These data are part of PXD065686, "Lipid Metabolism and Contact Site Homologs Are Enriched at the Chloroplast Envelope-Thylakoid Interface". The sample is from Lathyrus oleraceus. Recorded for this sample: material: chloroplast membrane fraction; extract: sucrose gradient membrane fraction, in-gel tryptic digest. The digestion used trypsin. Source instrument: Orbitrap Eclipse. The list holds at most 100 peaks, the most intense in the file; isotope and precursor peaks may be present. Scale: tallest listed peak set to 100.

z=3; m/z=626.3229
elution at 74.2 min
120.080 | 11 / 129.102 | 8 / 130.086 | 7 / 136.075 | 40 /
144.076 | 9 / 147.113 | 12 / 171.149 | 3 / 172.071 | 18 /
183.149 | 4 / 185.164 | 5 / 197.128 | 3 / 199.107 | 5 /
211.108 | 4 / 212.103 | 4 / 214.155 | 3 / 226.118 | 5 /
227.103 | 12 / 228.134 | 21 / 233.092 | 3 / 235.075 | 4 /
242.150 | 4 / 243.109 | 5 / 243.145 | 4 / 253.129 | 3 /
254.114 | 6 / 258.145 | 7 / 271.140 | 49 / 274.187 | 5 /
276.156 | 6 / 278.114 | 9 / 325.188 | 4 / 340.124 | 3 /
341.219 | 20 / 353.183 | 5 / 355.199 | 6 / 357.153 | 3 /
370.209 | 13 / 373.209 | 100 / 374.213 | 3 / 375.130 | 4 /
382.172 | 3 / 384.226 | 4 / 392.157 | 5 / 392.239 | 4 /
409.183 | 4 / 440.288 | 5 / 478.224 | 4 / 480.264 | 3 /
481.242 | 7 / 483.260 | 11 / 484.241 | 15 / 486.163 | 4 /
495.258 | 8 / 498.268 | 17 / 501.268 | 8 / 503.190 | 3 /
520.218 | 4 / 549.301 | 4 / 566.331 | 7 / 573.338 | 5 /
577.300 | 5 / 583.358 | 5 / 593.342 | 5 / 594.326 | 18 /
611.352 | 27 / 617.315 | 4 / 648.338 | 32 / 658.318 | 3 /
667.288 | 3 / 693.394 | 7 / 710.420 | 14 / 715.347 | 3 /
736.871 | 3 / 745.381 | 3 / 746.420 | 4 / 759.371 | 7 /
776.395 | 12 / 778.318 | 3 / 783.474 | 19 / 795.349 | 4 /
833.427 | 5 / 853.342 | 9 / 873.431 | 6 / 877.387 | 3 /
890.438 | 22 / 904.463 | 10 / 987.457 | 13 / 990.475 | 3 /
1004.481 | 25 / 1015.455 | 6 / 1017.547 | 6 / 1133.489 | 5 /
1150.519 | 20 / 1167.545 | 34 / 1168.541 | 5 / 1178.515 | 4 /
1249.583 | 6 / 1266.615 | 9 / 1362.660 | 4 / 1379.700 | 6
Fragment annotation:
- Imm-F, 120.080
- y(1)-H2O, 129.102
- y(1)-NH3, 130.086
- Imm-Y, 136.075
- a(2), 144.076
- y(1), 147.113
- b(2), 172.071
- internal PE-CO, 199.107
- internal QL-CO, 214.155
- internal QP, 226.118
- internal PE, 227.103
- internal VQ, 228.134
- internal QL, 242.150
- internal NQ, 243.109
- a(3), 243.145
- b(3)-H2O, 253.129
- b(3)-NH3, 254.114
- y(2)-H2O, 258.145
- b(3), 271.140
- y(2), 276.156
- internal YN, 278.114
- internal VQL, 341.219
- b(4)-NH3, 353.183
- y(3)-H2O, 355.199
- internal NNQ, 357.153
- b(4), 370.209
- y(3), 373.209
- y(3) iso1, 374.213
- internal GVVQ, 384.226
- internal YNN, 392.157
- internal VVQL, 440.288
- b(5)-NH3, 481.242
- y(4)-H2O, 483.260
- y(4)-NH3, 484.241
- b(5), 498.268
- y(4), 501.268
- internal YNNQ, 520.218
- a(6), 583.358
- b(6)-H2O, 593.342
- b(6)-NH3, 594.326
- b(6), 611.352
- y(5), 648.338
- b(7)-NH3, 693.394
- b(7), 710.420
- y(12)-H2O(2+), 745.381
- y(6)-NH3, 759.371
- y(6), 776.395
- y(7), 890.438
- y(8)-NH3, 987.457
- y(8), 1004.481
- y(9)-NH3, 1150.519
- y(9), 1167.545
- y(9) iso1, 1168.541
- y(10)-NH3, 1249.583
- y(10), 1266.615
- y(11)-NH3, 1362.660
- y(11), 1379.700
Rank 1: NGVVQLVYNNQFQPEK
Reliability: very strong
Molecular formula: C84H129N23O26
Calculated monoisotopic mass: 1875.9479 Da
Mass error: -0.6 ppm
Intensity explained: 79%
Measured neutral mass: 1875.947 Da
Residues the ladder does not order: N1-G2